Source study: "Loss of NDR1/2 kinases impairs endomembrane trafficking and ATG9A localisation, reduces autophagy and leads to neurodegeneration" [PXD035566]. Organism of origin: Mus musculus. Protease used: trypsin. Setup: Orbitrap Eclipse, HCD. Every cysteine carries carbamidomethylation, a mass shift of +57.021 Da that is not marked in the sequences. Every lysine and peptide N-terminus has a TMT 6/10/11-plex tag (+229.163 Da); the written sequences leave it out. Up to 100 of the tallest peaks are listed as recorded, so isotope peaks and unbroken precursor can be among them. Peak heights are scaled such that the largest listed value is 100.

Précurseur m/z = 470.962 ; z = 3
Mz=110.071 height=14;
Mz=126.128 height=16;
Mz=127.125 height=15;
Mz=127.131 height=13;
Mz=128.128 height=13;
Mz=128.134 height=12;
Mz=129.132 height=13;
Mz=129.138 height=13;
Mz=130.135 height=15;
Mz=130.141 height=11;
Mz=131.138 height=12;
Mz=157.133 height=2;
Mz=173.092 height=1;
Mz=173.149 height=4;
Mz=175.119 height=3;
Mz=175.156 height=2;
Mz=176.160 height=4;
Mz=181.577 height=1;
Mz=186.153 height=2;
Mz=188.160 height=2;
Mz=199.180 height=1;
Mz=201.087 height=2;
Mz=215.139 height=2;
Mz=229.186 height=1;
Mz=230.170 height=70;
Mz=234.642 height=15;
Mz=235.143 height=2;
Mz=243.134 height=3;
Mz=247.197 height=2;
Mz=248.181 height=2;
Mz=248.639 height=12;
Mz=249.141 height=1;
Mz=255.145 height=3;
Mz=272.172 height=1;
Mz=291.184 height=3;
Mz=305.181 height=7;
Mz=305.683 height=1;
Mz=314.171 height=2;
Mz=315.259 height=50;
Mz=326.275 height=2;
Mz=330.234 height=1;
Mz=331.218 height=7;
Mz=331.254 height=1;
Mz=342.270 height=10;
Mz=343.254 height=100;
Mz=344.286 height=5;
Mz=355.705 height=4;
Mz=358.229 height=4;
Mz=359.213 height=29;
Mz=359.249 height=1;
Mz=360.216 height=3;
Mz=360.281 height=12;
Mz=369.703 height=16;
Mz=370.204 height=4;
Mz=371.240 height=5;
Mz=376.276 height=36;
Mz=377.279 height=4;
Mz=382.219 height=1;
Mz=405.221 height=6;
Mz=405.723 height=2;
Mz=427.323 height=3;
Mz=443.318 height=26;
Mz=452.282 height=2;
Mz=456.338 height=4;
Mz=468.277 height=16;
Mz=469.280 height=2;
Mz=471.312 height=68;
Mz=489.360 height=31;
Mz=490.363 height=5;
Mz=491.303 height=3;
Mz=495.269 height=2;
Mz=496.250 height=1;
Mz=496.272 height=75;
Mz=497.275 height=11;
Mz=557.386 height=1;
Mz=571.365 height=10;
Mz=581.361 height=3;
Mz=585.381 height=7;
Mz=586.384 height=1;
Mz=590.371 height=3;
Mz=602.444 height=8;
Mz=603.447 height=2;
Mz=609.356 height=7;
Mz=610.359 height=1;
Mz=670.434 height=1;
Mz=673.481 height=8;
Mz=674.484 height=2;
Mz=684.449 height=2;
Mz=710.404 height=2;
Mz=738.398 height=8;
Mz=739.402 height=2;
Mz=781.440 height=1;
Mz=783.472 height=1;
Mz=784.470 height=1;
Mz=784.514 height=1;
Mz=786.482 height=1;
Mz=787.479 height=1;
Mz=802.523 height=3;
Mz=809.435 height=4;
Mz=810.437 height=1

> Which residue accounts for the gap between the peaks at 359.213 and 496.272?
Spacing 137.059 -> histidine (H), residue mass 137.059.

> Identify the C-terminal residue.
K, that is, lysine.

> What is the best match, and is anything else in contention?
EHLEALLK
Conf.: very high

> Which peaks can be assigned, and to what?
m/z 496.272: b2
m/z 230.170: whole tag
m/z 376.276: y1
m/z 489.360: y2
m/z 359.213: b1
m/z 126.128: reporter
m/z 369.703: b4²⁺
m/z 468.277: a2
m/z 127.125: reporter
m/z 130.135: reporter
m/z 110.071: imm(H)
m/z 127.131: reporter
m/z 128.128: reporter
m/z 129.138: reporter
m/z 129.132: reporter
m/z 131.138: reporter
m/z 248.639: b2²⁺
m/z 128.134: reporter
m/z 130.141: reporter
m/z 497.275: b2 M+1
m/z 602.444: y3
m/z 738.398: b4
m/z 673.481: y4
m/z 331.218: a1
m/z 609.356: b3
m/z 305.181: b3²⁺
m/z 405.221: b5²⁺
m/z 490.363: y2 M+1
m/z 370.204: b4²⁺ M+1
m/z 809.435: b5
m/z 377.279: y1 M+1
m/z 243.134: int(LE)
m/z 802.523: y5
m/z 581.361: a3
m/z 360.216: b1 M+1
m/z 674.484: y4 M+1
m/z 314.171: int(LEA)
m/z 469.280: a2 M+1
m/z 405.723: b5²⁺ M+1
m/z 739.402: b4 M+1
m/z 603.447: y3 M+1
m/z 215.139: int(LE-CO)
m/z 710.404: a4
m/z 201.087: int(EA)
m/z 249.141: b2²⁺ M+1
m/z 610.359: b3 M+1
m/z 305.683: b3²⁺ M+1
m/z 784.514: y5-H2O
m/z 359.249: y1-NH3
m/z 810.437: b5 M+1
m/z 173.092: int(EA-CO)
m/z 781.440: a5